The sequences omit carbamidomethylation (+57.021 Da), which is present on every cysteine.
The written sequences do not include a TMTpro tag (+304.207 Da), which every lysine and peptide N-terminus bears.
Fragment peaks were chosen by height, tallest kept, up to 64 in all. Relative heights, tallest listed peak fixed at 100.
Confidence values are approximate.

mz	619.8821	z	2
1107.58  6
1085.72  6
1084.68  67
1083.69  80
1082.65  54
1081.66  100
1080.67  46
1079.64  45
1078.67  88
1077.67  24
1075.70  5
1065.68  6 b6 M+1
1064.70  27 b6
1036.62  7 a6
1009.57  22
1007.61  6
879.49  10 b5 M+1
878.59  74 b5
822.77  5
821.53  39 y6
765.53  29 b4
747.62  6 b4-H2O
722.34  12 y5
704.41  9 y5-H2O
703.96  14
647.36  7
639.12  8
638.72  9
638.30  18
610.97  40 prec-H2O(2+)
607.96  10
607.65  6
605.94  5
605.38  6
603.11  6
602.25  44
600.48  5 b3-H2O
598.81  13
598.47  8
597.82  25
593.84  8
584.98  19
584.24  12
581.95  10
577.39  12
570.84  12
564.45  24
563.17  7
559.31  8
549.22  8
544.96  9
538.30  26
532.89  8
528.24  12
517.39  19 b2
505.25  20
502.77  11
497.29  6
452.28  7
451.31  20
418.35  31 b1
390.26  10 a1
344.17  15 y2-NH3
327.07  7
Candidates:
1. LVTFLWR | 0.99
Chemical formula: C55[13C]7H96N12[15N]2O12
Explained intensity: 26%
Protein match: Putative esterase (KY5_3426c, A0A291QAG9)
Location: 58-64
Precursor neutral mass: 1237.750 Da
Stretches of unproven order: T3-F4

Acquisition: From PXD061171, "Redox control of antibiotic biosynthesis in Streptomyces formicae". The biological material was derived from Streptomyces formicae. Protease used: trypsin. MS instrument: Orbitrap Eclipse | fragmentation: CID. Low-resolution MS/MS; allow 0.5 m/z on fragment masses.